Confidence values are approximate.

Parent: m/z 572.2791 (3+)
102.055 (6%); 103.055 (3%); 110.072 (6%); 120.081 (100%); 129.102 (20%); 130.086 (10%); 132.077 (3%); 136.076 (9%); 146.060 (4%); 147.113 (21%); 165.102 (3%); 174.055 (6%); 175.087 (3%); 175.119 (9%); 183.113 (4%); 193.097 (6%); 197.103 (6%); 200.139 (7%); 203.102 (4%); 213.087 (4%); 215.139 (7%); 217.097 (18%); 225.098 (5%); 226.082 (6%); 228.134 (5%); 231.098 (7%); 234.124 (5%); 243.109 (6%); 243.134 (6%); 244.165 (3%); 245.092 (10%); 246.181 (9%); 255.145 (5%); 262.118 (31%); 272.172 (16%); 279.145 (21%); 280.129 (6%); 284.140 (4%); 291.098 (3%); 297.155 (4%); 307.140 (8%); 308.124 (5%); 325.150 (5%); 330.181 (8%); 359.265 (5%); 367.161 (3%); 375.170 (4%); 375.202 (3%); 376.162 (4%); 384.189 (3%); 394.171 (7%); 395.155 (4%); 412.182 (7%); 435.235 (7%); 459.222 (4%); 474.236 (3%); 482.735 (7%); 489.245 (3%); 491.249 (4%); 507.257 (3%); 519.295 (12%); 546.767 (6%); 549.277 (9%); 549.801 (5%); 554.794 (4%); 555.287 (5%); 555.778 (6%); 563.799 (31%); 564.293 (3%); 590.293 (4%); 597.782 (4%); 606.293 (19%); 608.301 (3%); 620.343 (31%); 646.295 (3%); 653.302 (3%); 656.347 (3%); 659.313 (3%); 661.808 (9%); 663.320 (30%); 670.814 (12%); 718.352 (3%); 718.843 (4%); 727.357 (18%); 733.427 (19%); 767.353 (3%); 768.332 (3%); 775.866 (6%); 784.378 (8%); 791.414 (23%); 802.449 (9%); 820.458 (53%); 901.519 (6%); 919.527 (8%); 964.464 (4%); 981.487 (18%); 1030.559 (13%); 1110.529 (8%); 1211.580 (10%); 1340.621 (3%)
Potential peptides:
1) FNLETEW[Trp->Kynurenin]KNNYPR, probability 0.90
Modified residues: oxidation to kynurenine on W7
Formula: C77H111N21O24
Explained intensity: 48%
Cleavages seen: 12 of 12
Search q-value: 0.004
Source protein: Dynamin-like GTPase OPA1, mitochondrial (OPA1, O60313)
Organism: Homo sapiens
Measured neutral mass: 1713.815 Da
Order taken from the database: none
Fragment matches: 175.119 = y(1) +R, 272.172 = y(2) +P, 435.235 = y(3) +Y, 549.277 = y(4) +N, 663.320 = y(5) +N, 791.414 = y(6) +K, 981.487 = y(7) +W[Trp->Kynurenin], 491.249 = y(7)++, 1110.529 = y(8) +E, 1211.580 = y(9) +T, 606.293 = y(9)++, 1340.621 = y(10) +E, 670.814 = y(10)++, 727.357 = y(11)++ +L, 784.378 = y(12)++ +N, 262.118 = b(2) +FN, 375.202 = b(3) +L, 255.145 = y(2)-NH3, 646.295 = y(5)-NH3, 964.464 = y(7)-NH3, 482.735 = y(7)-NH3++, 546.767 = y(8)-H2O++, 597.782 = y(9)-NH3++, 661.808 = y(10)-H2O++, 718.352 = y(11)-H2O++, 718.843 = y(11)-NH3++, 775.866 = y(12)-NH3++, 245.092 = b(2)-NH3, 234.124 = a(2), 200.139 = int(NL-CO), 203.102 = int(ET-CO), 213.087 = int(ET-H2O), 215.139 = int(LE-CO), 228.134 = int(NL), 231.098 = int(ET), 243.134 = int(LE), 102.055 = imm. E, 120.081 = imm. F, 136.076 = imm. Y

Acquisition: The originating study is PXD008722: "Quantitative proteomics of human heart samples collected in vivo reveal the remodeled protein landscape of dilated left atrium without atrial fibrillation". In terms of species, the sample is from Homo sapiens. Sample conditions: material: right atrium biopsy; clinical group: mitral valve regurgitation; fraction: 10. Proteins were proteolysed with trypsin. How were the spectra acquired? On Q Exactive, using HCD.